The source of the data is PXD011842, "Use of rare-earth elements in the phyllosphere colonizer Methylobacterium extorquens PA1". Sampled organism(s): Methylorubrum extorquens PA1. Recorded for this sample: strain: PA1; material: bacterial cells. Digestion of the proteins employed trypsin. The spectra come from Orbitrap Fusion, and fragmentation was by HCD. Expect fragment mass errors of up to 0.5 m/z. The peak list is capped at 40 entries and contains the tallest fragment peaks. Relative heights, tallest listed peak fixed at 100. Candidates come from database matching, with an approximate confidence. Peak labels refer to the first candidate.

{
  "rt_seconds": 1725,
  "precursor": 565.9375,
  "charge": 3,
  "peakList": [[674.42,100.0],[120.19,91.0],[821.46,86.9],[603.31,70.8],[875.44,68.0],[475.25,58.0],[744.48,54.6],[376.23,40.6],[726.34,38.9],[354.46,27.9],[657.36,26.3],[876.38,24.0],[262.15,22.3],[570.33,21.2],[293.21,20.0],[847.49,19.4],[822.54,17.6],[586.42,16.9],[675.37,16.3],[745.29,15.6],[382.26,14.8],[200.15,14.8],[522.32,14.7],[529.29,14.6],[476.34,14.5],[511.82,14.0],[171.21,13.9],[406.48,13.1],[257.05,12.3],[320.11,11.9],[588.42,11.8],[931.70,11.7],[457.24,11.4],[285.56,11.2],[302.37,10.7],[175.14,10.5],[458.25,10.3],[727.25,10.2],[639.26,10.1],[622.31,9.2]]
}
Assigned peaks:
immonium F 120.19
y1 175.14
b5^2 200.15
y2 262.15
y5^2 302.37
y3 376.23
b5-NH3 382.26
y4-H2O 457.24
y4 475.25
y4 isotope 476.34
b8 570.33
y5-NH3 586.42
y5 603.31
b9 657.36
y6 674.42
y6 isotope 675.37
b10-H2O 726.34
b10-H2O isotope 727.25
b10 744.48
b10 isotope 745.29
y7 821.46
y7 isotope 822.54
b11 875.44
b11 isotope 876.38
Sequences that fit: {"RGGAGGGGSSMFAQVNSR": "near certain, 99%"}
Elemental formula: C67H110N26O24S
Monoisotopic mass: 1694.7907 Da
Bond coverage: 11 of 17
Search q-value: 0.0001
Order not shown by the fragments: R1-G5